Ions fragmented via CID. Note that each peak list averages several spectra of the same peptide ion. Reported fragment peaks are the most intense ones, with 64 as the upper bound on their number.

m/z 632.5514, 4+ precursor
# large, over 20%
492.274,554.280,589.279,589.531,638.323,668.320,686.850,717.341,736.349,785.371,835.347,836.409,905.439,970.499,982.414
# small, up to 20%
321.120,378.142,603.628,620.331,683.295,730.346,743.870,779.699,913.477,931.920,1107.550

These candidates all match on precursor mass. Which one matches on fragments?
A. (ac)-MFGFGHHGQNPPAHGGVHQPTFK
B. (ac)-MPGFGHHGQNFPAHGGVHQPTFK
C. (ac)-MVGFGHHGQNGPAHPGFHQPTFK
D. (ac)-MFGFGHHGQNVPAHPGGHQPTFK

Option A, (ac)-MFGFGHHGQNPPAHGGVHQPTFK. Count the b and y ions that match: 17 for A, 8 for B, 3 for C and 12 for D.

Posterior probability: 99%
Peak labels: y4 (492.274), y5 (620.331), y8 (913.477), y9 (970.499), y10 (1107.550), y10++ (554.280), y12++ (638.323), y13++ (686.850), y14++ (743.870), y16++ (836.409), y17+++ (603.628), y19+++ (668.320), y20+++ (717.341), y21+++ (736.349), y22+++ (785.371), y22++++ (589.279), b2 (321.120), b3 (378.142), y22++++ isotope (589.531)